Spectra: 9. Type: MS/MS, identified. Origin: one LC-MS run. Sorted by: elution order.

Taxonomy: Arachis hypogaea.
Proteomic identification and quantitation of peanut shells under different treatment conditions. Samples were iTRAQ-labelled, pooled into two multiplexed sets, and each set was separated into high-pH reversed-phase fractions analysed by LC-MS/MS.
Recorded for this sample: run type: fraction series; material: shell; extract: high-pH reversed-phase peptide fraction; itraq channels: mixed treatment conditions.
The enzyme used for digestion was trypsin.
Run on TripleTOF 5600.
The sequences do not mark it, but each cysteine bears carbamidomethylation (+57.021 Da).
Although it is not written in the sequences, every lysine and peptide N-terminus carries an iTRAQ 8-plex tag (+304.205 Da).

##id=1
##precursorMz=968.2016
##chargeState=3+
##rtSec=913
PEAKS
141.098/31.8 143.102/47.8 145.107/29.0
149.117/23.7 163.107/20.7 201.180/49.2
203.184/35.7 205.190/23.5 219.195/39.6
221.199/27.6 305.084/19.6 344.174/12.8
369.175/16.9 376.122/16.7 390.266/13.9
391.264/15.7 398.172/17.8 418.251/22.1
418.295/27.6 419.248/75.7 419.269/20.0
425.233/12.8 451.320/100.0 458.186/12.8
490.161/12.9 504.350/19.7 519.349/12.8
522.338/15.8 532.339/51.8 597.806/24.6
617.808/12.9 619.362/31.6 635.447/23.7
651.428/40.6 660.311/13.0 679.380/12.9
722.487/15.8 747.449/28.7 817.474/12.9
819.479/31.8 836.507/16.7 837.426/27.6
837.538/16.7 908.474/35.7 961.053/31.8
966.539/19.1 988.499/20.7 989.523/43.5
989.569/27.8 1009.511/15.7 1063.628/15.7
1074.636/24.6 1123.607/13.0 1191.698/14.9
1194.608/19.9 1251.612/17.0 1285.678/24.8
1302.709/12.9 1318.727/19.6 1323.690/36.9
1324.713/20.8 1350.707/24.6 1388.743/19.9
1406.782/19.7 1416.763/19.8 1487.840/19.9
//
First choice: ITCTGATNAGVTQPCTGASVTVK (confidence 99%)
Fragment ions: 418.295 is b1, 419.269 is y5++, 451.320 is y1, 519.349 is b2, 651.428 is y3, 679.380 is b3, 837.538 is y5, 908.474 is b6, 989.523 is y17-NH3++, 1009.511 is b7, 1194.608 is b9, 1251.612 is b10, 1350.707 is b11

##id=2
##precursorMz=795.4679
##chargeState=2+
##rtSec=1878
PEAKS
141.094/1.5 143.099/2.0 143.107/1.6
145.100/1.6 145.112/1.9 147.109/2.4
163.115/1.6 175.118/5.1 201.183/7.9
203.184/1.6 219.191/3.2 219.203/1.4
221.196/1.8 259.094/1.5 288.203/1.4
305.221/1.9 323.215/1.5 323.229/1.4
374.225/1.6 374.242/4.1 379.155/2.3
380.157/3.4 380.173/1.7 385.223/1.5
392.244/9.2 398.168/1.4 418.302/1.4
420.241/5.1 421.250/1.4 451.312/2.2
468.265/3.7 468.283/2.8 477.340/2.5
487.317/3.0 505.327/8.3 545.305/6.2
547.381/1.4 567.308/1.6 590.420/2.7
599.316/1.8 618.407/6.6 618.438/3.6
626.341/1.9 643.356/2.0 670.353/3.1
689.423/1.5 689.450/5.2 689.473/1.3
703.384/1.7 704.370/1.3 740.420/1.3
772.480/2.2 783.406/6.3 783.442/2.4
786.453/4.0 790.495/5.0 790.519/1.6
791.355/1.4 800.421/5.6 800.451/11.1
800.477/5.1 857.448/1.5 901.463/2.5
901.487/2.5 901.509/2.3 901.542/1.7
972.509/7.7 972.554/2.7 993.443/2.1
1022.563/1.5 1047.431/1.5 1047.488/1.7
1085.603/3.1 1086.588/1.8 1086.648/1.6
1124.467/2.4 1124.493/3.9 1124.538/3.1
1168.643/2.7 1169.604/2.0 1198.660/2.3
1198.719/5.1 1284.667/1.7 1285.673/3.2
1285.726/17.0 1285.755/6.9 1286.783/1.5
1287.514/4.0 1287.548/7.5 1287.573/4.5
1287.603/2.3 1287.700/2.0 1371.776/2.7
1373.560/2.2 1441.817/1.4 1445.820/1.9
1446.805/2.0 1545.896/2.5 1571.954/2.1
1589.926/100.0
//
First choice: SLLATPPGFNLR (confidence 99%)
Fragment ions: 175.118 is y1, 288.203 is y2, 385.223 is y3-NH3, 392.244 is b1, 477.340 is a2, 487.317 is b2-H2O, 505.327 is b2, 590.420 is a3, 618.407 is b3, 689.450 is b4, 703.384 is y6, 772.480 is b5-H2O, 783.406 is y7-NH3, 786.453 is precursor-H2O++, 790.495 is b5, 800.451 is y7, 901.487 is y8, 972.509 is y9, 1085.603 is y10, 1589.926 is precursor
Likely also present: YMAMMDLQER (2+), giving 545.305 is y4, 599.316 is b2, 670.353 is b3, 993.443 is y8, 1124.493 is y9

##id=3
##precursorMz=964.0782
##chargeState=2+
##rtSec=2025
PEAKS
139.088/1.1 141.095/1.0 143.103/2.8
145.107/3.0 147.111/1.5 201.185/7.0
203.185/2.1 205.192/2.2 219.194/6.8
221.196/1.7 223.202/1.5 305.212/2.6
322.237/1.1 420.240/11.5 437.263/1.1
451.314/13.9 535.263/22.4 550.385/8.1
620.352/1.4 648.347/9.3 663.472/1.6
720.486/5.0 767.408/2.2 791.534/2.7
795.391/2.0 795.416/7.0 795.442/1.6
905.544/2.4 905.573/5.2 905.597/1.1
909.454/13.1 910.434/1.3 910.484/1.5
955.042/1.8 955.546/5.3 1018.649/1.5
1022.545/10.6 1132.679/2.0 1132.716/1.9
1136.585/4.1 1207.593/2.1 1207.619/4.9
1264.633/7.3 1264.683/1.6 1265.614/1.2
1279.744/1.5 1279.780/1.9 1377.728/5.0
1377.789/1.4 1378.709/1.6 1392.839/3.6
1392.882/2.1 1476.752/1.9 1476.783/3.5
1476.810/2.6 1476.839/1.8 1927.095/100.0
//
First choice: DDLFNINAGIVK (confidence 99%)
Fragment ions: 305.212 is intact tag, 420.240 is b1, 451.314 is y1, 535.263 is b2, 550.385 is y2, 620.352 is a3, 648.347 is b3, 663.472 is y3, 720.486 is y4, 791.534 is y5, 795.416 is b4, 905.573 is y6, 909.454 is b5, 955.042 is precursor-H2O++, 955.546 is precursor-NH3++, 1018.649 is y7, 1022.545 is b6, 1132.716 is y8, 1136.585 is b7, 1207.619 is b8, 1264.633 is b9, 1279.780 is y9, 1377.728 is b10, 1392.839 is y10, 1476.810 is b11, 1927.095 is precursor

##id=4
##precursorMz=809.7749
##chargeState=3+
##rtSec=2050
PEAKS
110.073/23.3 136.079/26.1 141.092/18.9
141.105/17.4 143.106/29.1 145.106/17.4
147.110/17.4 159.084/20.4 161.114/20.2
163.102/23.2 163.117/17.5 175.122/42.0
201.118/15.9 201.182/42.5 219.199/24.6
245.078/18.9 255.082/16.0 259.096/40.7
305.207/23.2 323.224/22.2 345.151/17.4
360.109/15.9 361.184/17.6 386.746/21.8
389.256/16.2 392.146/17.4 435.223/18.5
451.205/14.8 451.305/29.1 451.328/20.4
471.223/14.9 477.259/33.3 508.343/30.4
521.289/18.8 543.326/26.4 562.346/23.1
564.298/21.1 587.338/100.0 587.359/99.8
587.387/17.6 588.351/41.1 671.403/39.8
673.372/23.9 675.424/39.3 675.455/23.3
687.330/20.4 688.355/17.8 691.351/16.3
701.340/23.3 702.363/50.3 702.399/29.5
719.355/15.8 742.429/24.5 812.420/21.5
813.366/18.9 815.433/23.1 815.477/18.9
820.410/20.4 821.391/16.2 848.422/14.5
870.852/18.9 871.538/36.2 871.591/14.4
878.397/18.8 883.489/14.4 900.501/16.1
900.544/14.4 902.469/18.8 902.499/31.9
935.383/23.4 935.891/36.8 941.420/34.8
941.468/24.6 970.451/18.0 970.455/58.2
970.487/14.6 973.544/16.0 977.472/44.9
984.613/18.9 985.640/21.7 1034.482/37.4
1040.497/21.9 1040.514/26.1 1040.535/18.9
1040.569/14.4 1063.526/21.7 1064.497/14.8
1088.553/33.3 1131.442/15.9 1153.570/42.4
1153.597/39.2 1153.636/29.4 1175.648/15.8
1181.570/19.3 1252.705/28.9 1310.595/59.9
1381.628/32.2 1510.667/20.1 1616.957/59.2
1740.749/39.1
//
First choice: SEYQEVLVFQSAAYGK (confidence 90%)
Fragment ions: 508.343 is y2, 521.289 is b2, 671.403 is y3, 742.429 is y4, 812.420 is b4, 883.489 is y6-NH3, 900.501 is y6, 941.468 is b5, 1040.514 is b6, 1153.597 is b7, 1175.648 is y8

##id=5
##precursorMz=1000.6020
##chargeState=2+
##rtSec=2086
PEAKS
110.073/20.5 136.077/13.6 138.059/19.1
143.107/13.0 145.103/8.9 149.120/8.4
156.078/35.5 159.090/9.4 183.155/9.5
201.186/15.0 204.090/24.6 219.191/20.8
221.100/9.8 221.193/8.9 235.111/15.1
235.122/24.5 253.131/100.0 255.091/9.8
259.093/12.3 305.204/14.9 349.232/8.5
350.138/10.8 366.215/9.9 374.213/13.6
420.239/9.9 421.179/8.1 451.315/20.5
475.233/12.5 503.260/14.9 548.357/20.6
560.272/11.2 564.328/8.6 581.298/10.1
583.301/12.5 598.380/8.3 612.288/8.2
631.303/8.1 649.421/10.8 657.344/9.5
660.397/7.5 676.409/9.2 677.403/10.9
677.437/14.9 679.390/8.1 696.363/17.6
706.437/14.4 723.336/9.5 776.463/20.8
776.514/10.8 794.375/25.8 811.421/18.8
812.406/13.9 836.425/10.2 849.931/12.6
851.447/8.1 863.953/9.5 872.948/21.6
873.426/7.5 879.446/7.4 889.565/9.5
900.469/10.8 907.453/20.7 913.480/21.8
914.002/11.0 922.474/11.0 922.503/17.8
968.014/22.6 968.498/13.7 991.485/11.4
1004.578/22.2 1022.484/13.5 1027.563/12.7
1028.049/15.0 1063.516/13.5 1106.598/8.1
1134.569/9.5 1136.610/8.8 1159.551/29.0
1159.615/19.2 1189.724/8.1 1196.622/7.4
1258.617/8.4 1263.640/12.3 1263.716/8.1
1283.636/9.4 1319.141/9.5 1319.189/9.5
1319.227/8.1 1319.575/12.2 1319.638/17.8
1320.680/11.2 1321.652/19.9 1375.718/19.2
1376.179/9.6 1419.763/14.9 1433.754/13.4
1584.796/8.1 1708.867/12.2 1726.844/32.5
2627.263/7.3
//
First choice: DYIDISIAVGTPK (confidence 90%)
Fragment ions: 136.077 is Y immonium, 420.239 is b1, 451.315 is y1, 583.301 is b2, 649.421 is y3, 706.437 is y4, 811.421 is b4, 1106.598 is b7-H2O, 1189.724 is y9

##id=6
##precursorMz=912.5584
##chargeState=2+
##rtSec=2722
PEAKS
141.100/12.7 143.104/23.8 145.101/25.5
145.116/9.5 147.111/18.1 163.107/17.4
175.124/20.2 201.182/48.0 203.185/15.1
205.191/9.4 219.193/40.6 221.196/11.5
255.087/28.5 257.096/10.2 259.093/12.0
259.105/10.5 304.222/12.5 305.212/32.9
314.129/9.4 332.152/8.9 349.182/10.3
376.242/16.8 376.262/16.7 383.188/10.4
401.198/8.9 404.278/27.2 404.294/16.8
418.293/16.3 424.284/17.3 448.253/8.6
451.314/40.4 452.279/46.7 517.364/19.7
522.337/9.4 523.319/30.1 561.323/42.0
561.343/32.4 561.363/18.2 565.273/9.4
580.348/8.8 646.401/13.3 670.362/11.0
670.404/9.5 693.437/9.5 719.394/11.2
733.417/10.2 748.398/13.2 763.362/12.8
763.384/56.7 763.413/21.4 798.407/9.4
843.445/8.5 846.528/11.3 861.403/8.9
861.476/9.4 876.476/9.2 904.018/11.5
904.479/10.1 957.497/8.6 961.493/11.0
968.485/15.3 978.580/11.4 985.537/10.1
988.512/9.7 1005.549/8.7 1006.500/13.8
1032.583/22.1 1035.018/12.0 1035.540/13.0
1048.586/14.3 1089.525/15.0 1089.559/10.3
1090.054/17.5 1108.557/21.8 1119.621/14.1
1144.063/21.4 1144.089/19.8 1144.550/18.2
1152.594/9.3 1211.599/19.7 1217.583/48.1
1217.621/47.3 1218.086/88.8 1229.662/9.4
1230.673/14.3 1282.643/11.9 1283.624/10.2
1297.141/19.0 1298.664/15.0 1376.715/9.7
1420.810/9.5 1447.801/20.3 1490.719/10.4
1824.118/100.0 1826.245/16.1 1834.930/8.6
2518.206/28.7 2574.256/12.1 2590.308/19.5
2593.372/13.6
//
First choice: VIESLGEVLEK (confidence 90%)
Fragment ions: 305.212 is intact tag, 404.278 is b1, 451.314 is y1, 452.279 is y5-H2O++, 517.364 is b2, 580.348 is y2, 646.401 is b3, 693.437 is y3, 846.528 is b5, 904.018 is precursor-NH3++, 978.580 is y6, 1032.583 is b7, 1420.810 is y10

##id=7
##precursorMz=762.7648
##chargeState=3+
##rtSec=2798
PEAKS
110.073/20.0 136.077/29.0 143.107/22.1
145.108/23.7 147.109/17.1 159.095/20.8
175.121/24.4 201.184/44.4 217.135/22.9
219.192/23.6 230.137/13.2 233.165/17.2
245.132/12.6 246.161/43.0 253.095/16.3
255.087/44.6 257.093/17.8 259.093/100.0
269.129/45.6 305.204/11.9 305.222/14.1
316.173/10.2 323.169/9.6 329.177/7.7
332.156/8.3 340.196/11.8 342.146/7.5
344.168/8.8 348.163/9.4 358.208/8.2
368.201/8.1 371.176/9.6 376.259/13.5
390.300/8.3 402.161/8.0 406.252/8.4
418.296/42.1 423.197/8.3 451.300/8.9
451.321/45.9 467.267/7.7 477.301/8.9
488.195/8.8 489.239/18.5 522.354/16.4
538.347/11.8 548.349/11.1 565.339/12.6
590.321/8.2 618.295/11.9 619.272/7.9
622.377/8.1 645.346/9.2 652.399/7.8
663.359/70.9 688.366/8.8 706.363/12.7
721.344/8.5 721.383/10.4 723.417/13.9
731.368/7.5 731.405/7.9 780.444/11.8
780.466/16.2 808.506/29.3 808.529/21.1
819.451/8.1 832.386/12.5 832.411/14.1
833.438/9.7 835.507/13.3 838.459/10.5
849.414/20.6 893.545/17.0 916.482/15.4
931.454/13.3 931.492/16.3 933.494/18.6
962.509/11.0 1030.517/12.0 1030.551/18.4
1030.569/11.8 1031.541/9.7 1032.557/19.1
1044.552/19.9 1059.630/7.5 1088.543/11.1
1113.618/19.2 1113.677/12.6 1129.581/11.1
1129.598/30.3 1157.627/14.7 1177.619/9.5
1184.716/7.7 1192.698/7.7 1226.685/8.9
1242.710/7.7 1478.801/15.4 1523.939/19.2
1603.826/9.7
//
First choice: TAADVPGNVLLVTIEGADAR (confidence 99%)
Fragment ions: 175.121 is y1, 477.301 is b2, 489.239 is y5, 618.295 is y6, 645.346 is b4-H2O, 663.359 is b4, 731.368 is y7, 832.411 is y8, 931.492 is y9, 1030.551 is b8, 1044.552 is y10, 1129.598 is b9, 1242.710 is b10

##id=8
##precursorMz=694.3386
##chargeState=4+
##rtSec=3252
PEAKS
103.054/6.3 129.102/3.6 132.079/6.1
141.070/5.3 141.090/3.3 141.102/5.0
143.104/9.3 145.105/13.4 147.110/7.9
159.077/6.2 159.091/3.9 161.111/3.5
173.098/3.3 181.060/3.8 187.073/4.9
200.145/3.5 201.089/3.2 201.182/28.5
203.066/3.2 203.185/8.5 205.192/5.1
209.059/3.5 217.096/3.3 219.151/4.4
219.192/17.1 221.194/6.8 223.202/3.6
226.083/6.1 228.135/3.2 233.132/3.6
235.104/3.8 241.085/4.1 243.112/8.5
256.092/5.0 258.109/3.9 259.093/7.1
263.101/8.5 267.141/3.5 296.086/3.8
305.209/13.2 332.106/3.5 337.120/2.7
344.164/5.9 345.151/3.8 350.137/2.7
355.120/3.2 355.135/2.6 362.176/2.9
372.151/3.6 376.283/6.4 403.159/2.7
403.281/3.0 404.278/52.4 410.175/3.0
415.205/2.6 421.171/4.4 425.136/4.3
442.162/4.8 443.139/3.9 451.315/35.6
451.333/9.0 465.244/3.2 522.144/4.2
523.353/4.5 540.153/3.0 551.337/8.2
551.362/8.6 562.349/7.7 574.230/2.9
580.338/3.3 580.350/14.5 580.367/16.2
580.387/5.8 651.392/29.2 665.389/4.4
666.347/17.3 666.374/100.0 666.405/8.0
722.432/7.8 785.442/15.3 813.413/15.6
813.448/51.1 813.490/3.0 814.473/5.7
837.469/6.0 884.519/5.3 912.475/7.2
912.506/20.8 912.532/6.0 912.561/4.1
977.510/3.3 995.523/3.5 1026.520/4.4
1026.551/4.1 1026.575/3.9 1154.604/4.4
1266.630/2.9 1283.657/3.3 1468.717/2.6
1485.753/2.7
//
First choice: VFDFVNQESDFFGTDAAEK (confidence 99%)
Fragment ions: 159.077 is int GT, 203.066 is int SD, 235.104 is int FD-CO, 258.109 is int QE, 263.101 is int FD, 305.209 is intact tag, 332.106 is int ESD, 372.151 is int NQE, 376.283 is a1, 404.278 is b1, 421.171 is int FGTD, 451.315 is y1, 523.353 is a2, 562.349 is y2-H2O, 580.367 is y2, 651.392 is y3, 666.374 is b3, 722.432 is y4, 785.442 is a4, 813.448 is b4, 837.469 is y5, 884.519 is a5, 912.506 is b5, 977.510 is y7-H2O, 995.523 is y7, 1026.551 is b6, 1154.604 is b7, 1266.630 is b8-NH3, 1283.657 is b8

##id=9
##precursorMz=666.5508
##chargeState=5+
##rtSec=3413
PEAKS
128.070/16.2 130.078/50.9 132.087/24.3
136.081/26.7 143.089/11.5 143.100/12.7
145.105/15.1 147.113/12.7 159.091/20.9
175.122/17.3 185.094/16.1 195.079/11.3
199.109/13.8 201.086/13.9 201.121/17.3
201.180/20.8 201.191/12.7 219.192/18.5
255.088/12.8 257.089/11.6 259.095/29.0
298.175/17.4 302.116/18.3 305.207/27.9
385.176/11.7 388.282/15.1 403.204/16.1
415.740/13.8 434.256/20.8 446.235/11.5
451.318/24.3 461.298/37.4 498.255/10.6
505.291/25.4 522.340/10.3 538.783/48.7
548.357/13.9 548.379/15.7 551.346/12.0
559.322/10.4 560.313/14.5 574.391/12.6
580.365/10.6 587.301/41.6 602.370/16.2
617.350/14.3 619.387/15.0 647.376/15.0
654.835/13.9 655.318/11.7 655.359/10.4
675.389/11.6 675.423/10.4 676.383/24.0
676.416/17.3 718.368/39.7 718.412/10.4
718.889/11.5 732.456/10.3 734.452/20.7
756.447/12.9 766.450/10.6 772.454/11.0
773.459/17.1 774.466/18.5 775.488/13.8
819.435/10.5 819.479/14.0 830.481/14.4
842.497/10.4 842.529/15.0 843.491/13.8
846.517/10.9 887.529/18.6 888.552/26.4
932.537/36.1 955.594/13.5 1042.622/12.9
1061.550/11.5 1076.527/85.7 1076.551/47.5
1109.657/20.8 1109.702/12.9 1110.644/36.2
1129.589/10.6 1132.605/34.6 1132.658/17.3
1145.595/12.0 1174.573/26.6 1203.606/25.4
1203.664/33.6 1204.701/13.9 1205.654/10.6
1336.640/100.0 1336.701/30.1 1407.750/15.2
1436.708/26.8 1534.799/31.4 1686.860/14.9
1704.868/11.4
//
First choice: RPASNMDPYVVTSMIAETTILWKP (confidence 90%)
Fragment ions: 159.091 is W immonium, 403.204 is int SMIA, 415.740 is b5++, 522.340 is y6-H2O++, 538.783 is b7++, 548.379 is y2, 587.301 is b8++, 718.368 is b10++, 734.452 is y3, 830.481 is b5, 1076.551 is b7, 1336.640 is b9, 1534.799 is b11, 1704.868 is b13-H2O
Likely also present: EAIGVIPGLAVILVGDR (3+), giving 446.235 is y4, 505.291 is b2, 559.322 is y5, 774.466 is b5, 955.594 is y9